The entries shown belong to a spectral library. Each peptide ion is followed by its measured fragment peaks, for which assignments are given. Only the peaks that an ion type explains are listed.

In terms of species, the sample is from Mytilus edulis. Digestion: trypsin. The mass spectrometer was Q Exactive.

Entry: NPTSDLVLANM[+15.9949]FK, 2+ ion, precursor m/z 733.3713
120.080 0.40 = immonium F
129.102 0.50 = y(1)-H2O
130.086 0.22 = y(1)-NH3
147.113 0.30 = y(1)
171.112 0.23 = int(PT-CO)
184.108 0.21 = a(2)
185.163 0.12 = int(LV-CO)
195.075 0.61 = b(2)-NH3
199.107 0.09 = int(PT)
212.102 0.62 = b(2)
213.159 0.16 = int(LV)
286.103 0.18 = int(TSD-H2O)
294.180 0.25 = y(2)
295.140 0.15 = b(3)-H2O
296.124 0.21 = b(3)-NH3
304.112 0.10 = int(TSD)
316.149 0.08 = int(SDL)
383.154 0.10 = b(4)-NH3
401.167 0.28 = int(PTSD)
441.216 0.29 = y(3)
491.260 0.35 = y(4)-CH4SO
498.182 0.38 = b(5)-NH3
515.207 0.18 = b(5)
555.260 0.40 = y(4)
562.298 0.45 = y(5)-CH4SO
611.263 0.10 = b(6)-NH3
613.315 0.10 = int(PTSDLV)
626.294 0.56 = y(5)
628.293 0.18 = b(6)
675.381 0.82 = y(6)-CH4SO
739.379 1.00 = y(6)
774.448 0.52 = y(7)-CH4SO
838.451 0.48 = y(7)
951.538 0.13 = y(8)
1066.551 0.26 = y(9)
1089.588 0.47 = y(10)-CH4SO
1153.589 0.37 = y(10)
How sure: very strong, 99%

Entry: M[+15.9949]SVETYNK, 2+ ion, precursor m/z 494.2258
72.081 0.35 = immonium V
74.060 0.33 = immonium T
84.045 0.18 = immonium E-H2O
84.081 0.70 = immonium K-NH3
87.055 0.08 = immonium N
101.107 0.06 = immonium K
102.055 0.15 = immonium E
129.102 1.00 = y(1)-H2O
130.086 0.23 = y(1)-NH3
136.075 0.30 = immonium Y
147.112 0.31 = y(1)
171.076 0.11 = b(2)-CH4SO
207.079 0.20 = a(2)
217.064 0.06 = b(2)-H2O
235.074 0.21 = b(2)
244.129 0.16 = y(2)-NH3
261.155 0.35 = y(2)
270.144 0.09 = b(3)-CH4SO
334.140 0.18 = b(3)
411.702 0.06 = y(7)-H2O(2+)
424.218 0.19 = y(3)
525.265 0.37 = y(4)
636.299 0.19 = y(5)-H2O
654.307 0.44 = y(5)
753.377 0.19 = y(6)
840.411 0.11 = y(7)
How sure: very strong, 99%

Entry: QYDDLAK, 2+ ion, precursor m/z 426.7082
84.045 0.38 = immonium Q-NH3
84.081 0.68 = immonium K-NH3
86.097 0.80 = immonium L/I
88.039 0.11 = immonium D
101.071 0.12 = a(1)
101.107 0.04 = immonium K
129.102 1.00 = y(1)-H2O
130.086 0.48 = y(1)-NH3
136.075 0.83 = immonium Y
147.112 0.62 = y(1)
185.128 0.07 = int(LA)
200.138 0.09 = y(2)-H2O
201.123 0.09 = y(2)-NH3
218.149 0.56 = y(2)
229.117 0.05 = int(DL)
231.061 0.09 = int(DD)
264.133 0.07 = a(2)
274.117 0.07 = b(2)-H2O
275.101 0.12 = b(2)-NH3
331.233 0.19 = y(3)
344.145 0.12 = int(DDL)
389.147 0.09 = b(3)-H2O
390.126 0.08 = b(3)-NH3
394.122 0.05 = int(YDD)
415.179 0.04 = int(DDLA)
417.702 0.20 = p-H2O(2+)
446.259 0.17 = y(4)
504.171 0.45 = b(4)-H2O
543.274 0.04 = y(5)-H2O
561.287 0.31 = y(5)
617.253 0.16 = b(5)-H2O
688.293 0.04 = b(6)-H2O
724.352 0.04 = y(6)
How sure: very strong, 99%

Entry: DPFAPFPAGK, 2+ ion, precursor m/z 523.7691
84.081 0.24 = immonium K-NH3
88.039 0.08 = a(1)
120.080 1.00 = immonium F
129.102 0.31 = y(1)-H2O
130.086 0.08 = y(1)-NH3
141.102 0.21 = int(AP-CO)
147.112 0.15 = y(1)
169.096 0.12 = int(AP)
185.091 0.32 = a(2)
186.122 0.17 = y(2)-H2O
204.134 0.16 = y(2)
213.086 0.24 = b(2)
217.133 0.22 = int(PF-CO)
226.117 0.08 = int(PAG)
245.127 0.16 = int(PF)
275.169 0.10 = y(3)
308.673 0.03 = y(6)(2+)
316.164 0.08 = int(PFA)
342.143 0.13 = b(3)-H2O
342.181 0.03 = int(PFP)
354.212 0.08 = y(4)-H2O
360.154 0.30 = b(3)
372.223 0.94 = y(4)
431.191 0.07 = b(4)
519.292 0.04 = y(5)
616.342 0.42 = y(6)
687.382 0.20 = y(7)
834.443 0.12 = y(8)
How sure: very strong, 99%